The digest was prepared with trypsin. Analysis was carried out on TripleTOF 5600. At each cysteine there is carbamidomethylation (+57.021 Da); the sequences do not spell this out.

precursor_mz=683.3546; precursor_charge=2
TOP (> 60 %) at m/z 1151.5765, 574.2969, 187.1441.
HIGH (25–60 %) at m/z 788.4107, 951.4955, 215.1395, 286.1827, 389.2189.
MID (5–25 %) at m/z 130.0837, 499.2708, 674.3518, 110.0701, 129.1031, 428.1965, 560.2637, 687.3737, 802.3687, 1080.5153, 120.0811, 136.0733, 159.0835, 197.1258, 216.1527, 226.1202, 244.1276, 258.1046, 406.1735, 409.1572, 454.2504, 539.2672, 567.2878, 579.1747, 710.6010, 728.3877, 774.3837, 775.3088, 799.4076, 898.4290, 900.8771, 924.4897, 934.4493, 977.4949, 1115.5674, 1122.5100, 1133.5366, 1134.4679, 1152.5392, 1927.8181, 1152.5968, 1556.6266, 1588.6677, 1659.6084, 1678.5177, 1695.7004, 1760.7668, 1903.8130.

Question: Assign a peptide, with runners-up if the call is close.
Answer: TLAEYTLGQGANK - high

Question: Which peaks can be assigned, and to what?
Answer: y11 1151.5765 | y6 574.2969 | a2 187.1441 | y8 788.4107 | y9 951.4955 | b2 215.1395 | y4 389.2189 | y1-NH3 130.0837 | prec-H2O^2 674.3518 | y1-H2O 129.1031 | b5-H2O 560.2637 | y7 687.3737 | y10 1080.5153 | imm. Y 136.0733 | b2-H2O 197.1258 | y2-NH3 244.1276 | y11-H2O^2 567.2878 | y9-NH3 934.4493 | b9 977.4949 | y11-H2O 1133.5366

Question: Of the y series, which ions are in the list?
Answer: y4, y6, y7, y8, y9, y10 and y11.